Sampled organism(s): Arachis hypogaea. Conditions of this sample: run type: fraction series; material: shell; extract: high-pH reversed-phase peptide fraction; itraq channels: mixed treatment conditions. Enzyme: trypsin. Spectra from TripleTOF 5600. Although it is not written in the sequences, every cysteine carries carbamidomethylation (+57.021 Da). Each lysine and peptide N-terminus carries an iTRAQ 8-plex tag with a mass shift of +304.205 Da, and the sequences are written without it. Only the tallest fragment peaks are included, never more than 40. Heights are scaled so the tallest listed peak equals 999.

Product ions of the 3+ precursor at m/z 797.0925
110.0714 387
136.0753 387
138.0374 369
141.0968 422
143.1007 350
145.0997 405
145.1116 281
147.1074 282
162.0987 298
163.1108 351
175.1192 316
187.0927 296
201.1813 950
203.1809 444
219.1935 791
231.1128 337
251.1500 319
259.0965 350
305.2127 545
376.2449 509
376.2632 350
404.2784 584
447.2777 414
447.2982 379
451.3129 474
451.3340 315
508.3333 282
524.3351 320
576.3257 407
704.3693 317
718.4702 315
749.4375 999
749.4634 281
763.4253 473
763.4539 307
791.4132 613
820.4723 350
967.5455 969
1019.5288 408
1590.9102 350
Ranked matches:
1. AAEQSLDQFQFAPQHLVR (prob. 0.99)
Chemical formula: C100[13C]7H165N30[15N]O31
Calculated monoisotopic mass: 2388.2493 Da
Mass error: +2.7 ppm
Intensity explained: 39%
Backbone bonds with an ion: 10 of 17
Observed mass: 2388.256 Da
Fragment matches: 749.4375 y6, 967.5455 y8, 791.4132 b5, 305.2127 tag ion, 376.2449 b1, 763.4253 a5, 447.2777 b2, 1019.5288 b7, 576.3257 b3, 110.0714 Imm-H, 820.4723 y7, 524.3351 y4, 175.1192 y1